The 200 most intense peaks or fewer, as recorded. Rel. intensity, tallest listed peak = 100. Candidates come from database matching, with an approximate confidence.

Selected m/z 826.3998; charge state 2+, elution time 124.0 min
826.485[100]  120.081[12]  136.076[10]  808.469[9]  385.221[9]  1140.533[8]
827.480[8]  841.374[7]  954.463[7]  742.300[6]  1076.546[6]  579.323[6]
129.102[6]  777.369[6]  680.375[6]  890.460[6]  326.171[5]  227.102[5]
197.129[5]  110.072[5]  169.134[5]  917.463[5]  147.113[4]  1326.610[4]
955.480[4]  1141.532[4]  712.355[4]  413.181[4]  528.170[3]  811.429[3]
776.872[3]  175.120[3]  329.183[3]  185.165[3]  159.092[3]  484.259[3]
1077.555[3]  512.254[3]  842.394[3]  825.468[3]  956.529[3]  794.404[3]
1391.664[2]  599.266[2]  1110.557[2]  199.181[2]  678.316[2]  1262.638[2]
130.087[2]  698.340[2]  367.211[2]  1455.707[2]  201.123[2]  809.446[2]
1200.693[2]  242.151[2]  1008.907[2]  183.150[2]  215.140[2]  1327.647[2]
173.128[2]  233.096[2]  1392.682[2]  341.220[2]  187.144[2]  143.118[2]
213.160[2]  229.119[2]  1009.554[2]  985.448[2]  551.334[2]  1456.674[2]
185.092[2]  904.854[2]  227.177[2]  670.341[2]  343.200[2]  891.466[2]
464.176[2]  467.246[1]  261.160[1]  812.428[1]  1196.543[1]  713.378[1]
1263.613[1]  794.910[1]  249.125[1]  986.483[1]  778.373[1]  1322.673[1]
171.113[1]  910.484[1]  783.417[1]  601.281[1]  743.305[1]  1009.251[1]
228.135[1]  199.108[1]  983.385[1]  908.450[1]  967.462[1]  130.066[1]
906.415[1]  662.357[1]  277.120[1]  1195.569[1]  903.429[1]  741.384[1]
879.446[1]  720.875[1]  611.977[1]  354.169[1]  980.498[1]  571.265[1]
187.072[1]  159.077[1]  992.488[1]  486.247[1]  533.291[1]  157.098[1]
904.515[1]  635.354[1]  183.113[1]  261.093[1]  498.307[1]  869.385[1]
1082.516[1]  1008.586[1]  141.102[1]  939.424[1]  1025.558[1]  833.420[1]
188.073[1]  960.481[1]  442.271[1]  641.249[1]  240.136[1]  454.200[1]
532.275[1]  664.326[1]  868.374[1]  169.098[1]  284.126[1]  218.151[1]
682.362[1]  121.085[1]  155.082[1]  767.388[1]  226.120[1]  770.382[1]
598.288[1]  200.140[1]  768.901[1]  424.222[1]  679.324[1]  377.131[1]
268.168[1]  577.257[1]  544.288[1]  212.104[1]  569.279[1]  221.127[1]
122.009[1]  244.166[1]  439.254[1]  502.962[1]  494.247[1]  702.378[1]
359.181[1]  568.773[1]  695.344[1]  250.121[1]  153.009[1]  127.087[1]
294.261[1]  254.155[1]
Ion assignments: y1 = 175.120, y4 = 528.170, y5 = 641.249, y6 = 742.300, y7 = 841.374, y8 = 954.463, y9 = 1140.533, y10 = 1326.610, y12^2 = 776.872, b2 = 197.129, b3 = 326.171, b4 = 512.254, b5 = 698.340, b6 = 811.429, b7 = 910.484, y4-CH4SO = 464.176, y5-CH4SO = 577.257, y8-CH4SO = 890.460, y9-CH4SO = 1076.546, y11-CH4SO = 1391.664, b4-H2O = 494.247, a2 = 169.134, a4 = 484.259, a5 = 670.341, a6 = 783.417, internal PEW = 413.181, internal PEWW = 599.266, W immonium = 159.092, y6 M+1 = 743.305, y12^2 M+1 = 777.369, b6 M+1 = 812.428, y8-CH4SO M+1 = 891.466, y9-CH4SO M+1 = 1077.555, y9 M+1 = 1141.532
Assignment: VPEWWLVTLGC[Methylthio]M[Oxidation]R
Reliability: confident
Not ruled out: none found
Chemical formula: C75H114N18O18S3
Precursor error: +7.9 ppm
Explained intensity: 24%
Bonds covered: 10 of 12
Precursor neutral mass: 1650.785 Da

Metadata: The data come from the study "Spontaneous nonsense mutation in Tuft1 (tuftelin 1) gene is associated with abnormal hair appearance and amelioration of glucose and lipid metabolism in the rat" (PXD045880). The analysed material came from Rattus norvegicus. Conditions of this sample: strain: BXH6 recombinant inbred; material: liver; genotype: wild type. Peptides were produced with trypsin as the protease. Recorded with HCD fragmentation (instrument: Orbitrap Exploris 480).